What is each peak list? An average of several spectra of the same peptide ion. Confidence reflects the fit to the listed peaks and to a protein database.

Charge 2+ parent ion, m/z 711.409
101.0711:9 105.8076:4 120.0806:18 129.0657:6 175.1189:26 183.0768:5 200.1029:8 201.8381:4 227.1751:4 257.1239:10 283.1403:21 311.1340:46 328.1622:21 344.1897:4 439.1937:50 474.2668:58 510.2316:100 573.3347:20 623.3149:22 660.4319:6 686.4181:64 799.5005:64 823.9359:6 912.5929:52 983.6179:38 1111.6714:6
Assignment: Q[-17.0265]AGAQALILVGLER - firm
Mods: cyclisation to pyroglutamate on Q1; Explained intensity: 94%; Backbone bonds with an ion: 9 of 13; Order not fixed by the main ion series: Q1-A2, G3-A4, G11-E13
Assignments: 175.1189 = y1; 474.2668 = y4; 573.3347 = y5; 686.4181 = y6; 799.5005 = y7; 912.5929 = y8; 983.6179 = y9; 1111.6714 = y10; 183.0768 = b2; 311.1340 = b4; 439.1937 = b5; 510.2316 = b6; 623.3149 = b7; 283.1403 = a4; 129.0657 = int(AG); 200.1029 = int(AQ); 227.1751 = int(LI); 257.1239 = int(GAQ); 328.1622 = int(AGAQ); 101.0711 = imm Q

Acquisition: This one is from Mus musculus. Dissociation method: HCD.